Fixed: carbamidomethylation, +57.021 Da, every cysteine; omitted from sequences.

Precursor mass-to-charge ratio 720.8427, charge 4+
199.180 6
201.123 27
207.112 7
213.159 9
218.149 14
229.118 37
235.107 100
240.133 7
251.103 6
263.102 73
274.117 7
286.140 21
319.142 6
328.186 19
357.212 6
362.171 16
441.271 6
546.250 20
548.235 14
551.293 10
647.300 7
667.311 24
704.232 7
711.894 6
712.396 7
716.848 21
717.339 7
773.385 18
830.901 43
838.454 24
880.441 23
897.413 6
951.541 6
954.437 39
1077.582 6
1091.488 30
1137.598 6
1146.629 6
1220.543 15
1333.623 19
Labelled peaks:
218.149 y(2) +AK
551.293 y(5) +TTM
897.413 y(8) +SCV
954.437 y(9) +G
1091.488 y(10) +H
546.250 y(10)²⁺
1333.623 y(12) +LE
667.311 y(12)²⁺
716.848 y(13)²⁺ +V
773.385 y(14)²⁺ +I
830.901 y(15)²⁺ +D
880.441 y(16)²⁺ +V
263.102 b(2) +DF
362.171 b(3) +V
548.235 b(5) +EG
647.300 b(6) +V
1220.543 b(12)
201.123 y(2)-NH3
235.107 a(2)
213.159 internal-IV
229.118 internal-VE
274.117 internal-SW
286.140 internal-VEG
328.186 internal-VDI
441.271 internal-DIVL
First choice: DFVEGVSGGSWVDIVLEHGSCVTTMAK - 99%
Mods: only the fixed ones
Mass error: -1.8 ppm
Backbone bonds with an ion: 14 of 26
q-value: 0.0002
Measured neutral mass: 2879.342 Da
Stretches of unproven order: D1-F2, E4-G5, S7-W11, L16-E17, S20-V22, T23-M25, A26-K27

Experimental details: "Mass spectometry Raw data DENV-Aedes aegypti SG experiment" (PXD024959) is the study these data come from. Species listed for the study: Aedes aegypti and Dengue virus. For digestion, trypsin was used.